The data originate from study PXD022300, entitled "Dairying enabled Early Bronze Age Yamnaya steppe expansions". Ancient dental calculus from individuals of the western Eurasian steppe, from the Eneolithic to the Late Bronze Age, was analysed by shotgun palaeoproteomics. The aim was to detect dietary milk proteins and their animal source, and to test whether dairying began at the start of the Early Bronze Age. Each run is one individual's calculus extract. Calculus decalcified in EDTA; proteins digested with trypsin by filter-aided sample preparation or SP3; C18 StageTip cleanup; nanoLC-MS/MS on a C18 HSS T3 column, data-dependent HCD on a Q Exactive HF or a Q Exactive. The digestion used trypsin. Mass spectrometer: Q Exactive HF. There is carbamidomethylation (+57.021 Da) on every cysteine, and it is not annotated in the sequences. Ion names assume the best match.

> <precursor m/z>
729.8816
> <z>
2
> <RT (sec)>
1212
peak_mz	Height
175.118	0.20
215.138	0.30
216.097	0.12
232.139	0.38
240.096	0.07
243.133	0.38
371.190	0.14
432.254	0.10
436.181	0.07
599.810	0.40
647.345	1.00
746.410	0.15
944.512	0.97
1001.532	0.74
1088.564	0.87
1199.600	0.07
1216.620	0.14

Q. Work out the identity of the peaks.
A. 175.118 -> y1+, 215.138 -> a2+, 216.097 -> int(QS), 232.139 -> y2+, 243.133 -> b2+, 371.190 -> b3+, 432.254 -> y4+, 599.810 -> y12-H2O++, 647.345 -> y6+, 746.410 -> y7+, 944.512 -> y9+, 1001.532 -> y10+, 1088.564 -> y11+, 1199.600 -> y12-NH3+, 1216.620 -> y12+

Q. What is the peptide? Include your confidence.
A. LEQSGPTVSQTVGR [99%]

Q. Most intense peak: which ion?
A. m/z: 647.345 | Ion: y6+ | Description: the last 6 residues (SQTVGR), charge 1+

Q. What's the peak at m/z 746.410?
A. m/z 746.410, ion y7+, the last 7 residues (VSQTVGR), charge 1+.